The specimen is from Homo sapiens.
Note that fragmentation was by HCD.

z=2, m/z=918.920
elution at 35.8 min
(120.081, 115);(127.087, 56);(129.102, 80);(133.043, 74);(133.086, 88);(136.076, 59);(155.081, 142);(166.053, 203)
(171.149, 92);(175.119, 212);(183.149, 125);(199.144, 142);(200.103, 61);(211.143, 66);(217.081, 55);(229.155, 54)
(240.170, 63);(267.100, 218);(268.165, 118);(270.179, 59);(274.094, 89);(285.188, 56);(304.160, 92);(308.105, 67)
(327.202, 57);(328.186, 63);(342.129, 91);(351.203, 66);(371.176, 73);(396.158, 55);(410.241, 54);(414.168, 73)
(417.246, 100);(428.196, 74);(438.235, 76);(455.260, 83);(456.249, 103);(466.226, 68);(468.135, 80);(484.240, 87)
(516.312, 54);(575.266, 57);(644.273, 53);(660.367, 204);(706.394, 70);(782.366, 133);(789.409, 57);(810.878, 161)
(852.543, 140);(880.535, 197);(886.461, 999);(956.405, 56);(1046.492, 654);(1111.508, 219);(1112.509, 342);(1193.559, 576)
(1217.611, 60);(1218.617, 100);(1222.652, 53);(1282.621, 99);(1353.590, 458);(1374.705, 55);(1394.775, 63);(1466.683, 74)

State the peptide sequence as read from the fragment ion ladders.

Taking the precursor at m/z 918.920 with its charge of 2+, we get a neutral mass of 1835.825 Da.

y fragments, read from the C-terminus, starting with one water and one proton (19.018):
y1 175.119: +156.101 = R
y2 304.160: +129.041 = E
y3 417.246: +113.086 = L/I
y4 516.312: +99.066 = V
y6 660.367: +144.055 = possibly G + S
y7 789.409: +129.042 = E
y8 886.461: +97.052 = P
y9 1046.492: +160.031 = C(+57.02)
y10 1193.559: +147.067 = F
y11 1353.590: +160.031 = C(+57.02)
y12 1466.683: +113.093 = L/I
Final y -> MH+: 370.15 = an open gap

Take a proton (1.007) as the start and read the b series from the N-terminus:
b2 217.081: +216.074 = possibly D + T, or E + S
b ion 484.240: +267.159 = an open gap
b ion 644.273: +160.033 = C(+57.02)

Given the precursor mass, the b ion at 217.081 and the y ion at 1466.683 break bonds that are 154.08 apart: possibly G + P

That gives [gap 216.074][gap 154.08]LC(+57.02)FC(+57.02)PE[gap 144.055]VLER; these steps do not settle the rest. I and L are not distinguished.

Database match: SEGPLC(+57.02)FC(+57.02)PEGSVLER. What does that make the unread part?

216.074: SE, 216.075 by calculation
154.08: GP, 154.074 by calculation
144.055: GS, 144.053 by calculation
The peptide's calculated mass is 1835.818 Da.

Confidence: 0.99
Explained peaks:
175.12,y1 +R
304.16,y2 +E
417.25,y3 +L
516.31,y4 +V
660.37,y6 +GS
789.41,y7 +E
886.46,y8 +P
1046.49,y9 +C(+57.02)
1193.56,y10 +F
1353.59,y11 +C(+57.02)
1466.68,y12 +L
782.37,y13 2+ +P
810.88,y14 2+ +G
217.08,b2 +SE
484.24,b5 +GPL
644.27,b6 +C(+57.02)
466.23,b5-H2O
127.09,GP-CO internal
155.08,GP internal
183.15,PL-CO internal
211.14,PL internal
268.17,GPL internal
308.11,C(+57.02)F internal
371.18,PLC(+57.02) internal
428.20,GPLC(+57.02) internal
468.14,C(+57.02)FC(+57.02) internal
120.08,immonium F
133.04,immonium C(cam)